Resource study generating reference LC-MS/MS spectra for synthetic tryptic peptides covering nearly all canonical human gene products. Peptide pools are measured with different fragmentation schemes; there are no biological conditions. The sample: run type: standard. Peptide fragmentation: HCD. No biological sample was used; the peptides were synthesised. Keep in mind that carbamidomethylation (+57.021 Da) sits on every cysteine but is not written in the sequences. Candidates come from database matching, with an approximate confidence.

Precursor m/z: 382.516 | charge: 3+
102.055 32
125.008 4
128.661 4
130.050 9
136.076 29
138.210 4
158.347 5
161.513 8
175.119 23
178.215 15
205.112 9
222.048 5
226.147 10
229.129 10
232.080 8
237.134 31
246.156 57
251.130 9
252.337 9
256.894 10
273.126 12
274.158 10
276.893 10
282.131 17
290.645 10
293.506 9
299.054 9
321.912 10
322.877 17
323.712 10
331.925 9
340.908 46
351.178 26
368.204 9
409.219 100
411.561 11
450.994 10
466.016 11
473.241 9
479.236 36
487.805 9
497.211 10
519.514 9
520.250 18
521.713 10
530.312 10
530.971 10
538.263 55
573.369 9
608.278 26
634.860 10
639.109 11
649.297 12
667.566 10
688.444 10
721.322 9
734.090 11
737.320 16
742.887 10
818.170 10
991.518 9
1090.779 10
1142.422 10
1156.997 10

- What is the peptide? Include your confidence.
  * VHNQEEYAR [high]

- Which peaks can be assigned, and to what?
  102.055 Imm-E, 136.076 Imm-Y, 175.119 y1, 205.112 y3 2+, 229.129 y2-NH3, 237.134 b2, 246.156 y2, 351.178 b3, 409.219 y3, 479.236 b4, 520.250 y4-H2O, 538.263 y4, 608.278 b5, 649.297 y5-H2O, 737.320 b6

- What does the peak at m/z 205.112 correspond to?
  The ion at m/z 205.112 is y3 2+, corresponding to the last 3 residues (YAR), charge 2+.

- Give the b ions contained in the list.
  b2, b3, b4, b5 and b6.

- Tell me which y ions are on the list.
  y1, y2, y3 and y4.